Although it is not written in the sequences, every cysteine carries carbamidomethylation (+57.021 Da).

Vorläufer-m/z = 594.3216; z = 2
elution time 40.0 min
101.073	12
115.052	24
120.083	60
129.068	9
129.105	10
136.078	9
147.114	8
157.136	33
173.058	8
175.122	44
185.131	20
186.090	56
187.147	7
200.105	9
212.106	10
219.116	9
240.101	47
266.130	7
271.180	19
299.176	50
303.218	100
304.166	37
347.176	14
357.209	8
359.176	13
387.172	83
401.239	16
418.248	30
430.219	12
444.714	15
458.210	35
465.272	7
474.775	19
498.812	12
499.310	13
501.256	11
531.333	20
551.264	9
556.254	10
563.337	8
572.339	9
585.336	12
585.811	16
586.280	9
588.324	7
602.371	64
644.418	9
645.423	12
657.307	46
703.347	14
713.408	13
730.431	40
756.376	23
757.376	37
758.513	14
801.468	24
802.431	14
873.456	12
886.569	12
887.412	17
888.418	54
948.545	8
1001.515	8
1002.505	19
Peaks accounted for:
175.122 y1 +R
303.218 y2 +K
418.248 y3 +D
531.333 y4 +I
602.371 y5 +A
730.431 y6 +Q
801.468 y7 +A
401.239 y7++
948.545 y8 +F
474.775 y8++
240.101 b2 +(pyro)-QQ
387.172 b3 +F
458.210 b4 +A
657.307 b6 +QA
713.408 y6-NH3
357.209 y6-NH3++
212.106 a2
359.176 a3
585.811 parent-NH3++
157.136 int. AI-CO
185.131 int. AI
200.105 int. AQ
219.116 int. FA
347.176 int. QFA
101.073 Imm-Q
120.083 Imm-F
Top candidate: (pyro)-QQFAQAIDKR [confident]
Modifications: cyclisation to pyroglutamate on the N-terminus | Formula: C52H82N16O16 | Precursor error: +16.1 ppm | Explained intensity: 56% | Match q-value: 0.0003

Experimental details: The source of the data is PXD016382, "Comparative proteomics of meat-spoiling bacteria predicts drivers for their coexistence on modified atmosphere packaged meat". Recorded for this sample: material: bacterial cells; medium: meat simulation medium; time: exponential growth phase. The protein sample was treated with trypsin for digestion. Note that the data were acquired on Q Exactive HF-X with HCD fragmentation.